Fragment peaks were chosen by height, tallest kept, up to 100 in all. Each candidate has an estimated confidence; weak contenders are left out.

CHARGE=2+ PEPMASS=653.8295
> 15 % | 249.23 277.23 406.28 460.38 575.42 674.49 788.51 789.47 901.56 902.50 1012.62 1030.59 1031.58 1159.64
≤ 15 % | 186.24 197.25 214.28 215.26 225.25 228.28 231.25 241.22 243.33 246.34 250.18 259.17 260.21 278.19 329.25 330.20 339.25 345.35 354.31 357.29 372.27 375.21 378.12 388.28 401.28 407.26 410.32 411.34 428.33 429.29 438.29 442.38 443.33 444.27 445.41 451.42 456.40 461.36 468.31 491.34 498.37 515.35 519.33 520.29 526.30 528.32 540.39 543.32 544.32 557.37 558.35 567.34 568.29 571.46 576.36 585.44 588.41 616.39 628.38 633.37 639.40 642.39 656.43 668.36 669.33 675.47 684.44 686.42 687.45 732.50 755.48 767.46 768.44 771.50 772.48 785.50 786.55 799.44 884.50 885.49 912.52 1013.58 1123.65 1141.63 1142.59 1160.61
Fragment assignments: y2 246.34 | y3 345.35 | y4 460.38 | y5 575.42 | y6 674.49 | y7 788.51 | y8 901.56 | y9 1030.59 | y10 1159.64 | b2 277.23 | b3 406.28 | b4 519.33 | b5 633.37 | b6 732.50 | y2-18 228.28 | y5-18 557.37 | y6-18 656.43 | y7-17 771.50 | y9-18 1012.62 | y10-18 1141.63 | b2-18 259.17 | b3-18 388.28 | b5-17 616.39 | a2 249.23 | a4 491.34 | b3 isotope 407.26 | y4 isotope 461.36 | y5 isotope 576.36 | y6 isotope 675.47 | y7-17 isotope 772.48 | y7 isotope 789.47 | y8 isotope 902.50 | y9 isotope 1031.58
Peptide call: FEELNVDDVVK
Match probability: 0.99
Also possible: none found
Modifications: none; Formula: C58H91N13O21; Calculated mass: 1305.6452 Da; Precursor mass error: -0.6 ppm; Explained intensity: 73%

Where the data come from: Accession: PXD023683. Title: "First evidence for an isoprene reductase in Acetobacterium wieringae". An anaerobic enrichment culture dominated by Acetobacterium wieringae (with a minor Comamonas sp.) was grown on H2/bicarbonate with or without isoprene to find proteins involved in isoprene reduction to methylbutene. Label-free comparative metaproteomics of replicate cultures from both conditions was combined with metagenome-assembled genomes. Sample details: organism: enrichment culture (Acetobacterium wieringae and Comamonas sp.); material: cells; medium: H2/bicarbonate minimal medium; treatment: no isoprene; time: 10 days. Proteins were digested with trypsin. The instrument in this experiment was Orbitrap Fusion Lumos; ions were fragmented by HCD. The fragment scans are low resolution (about ±0.5 m/z).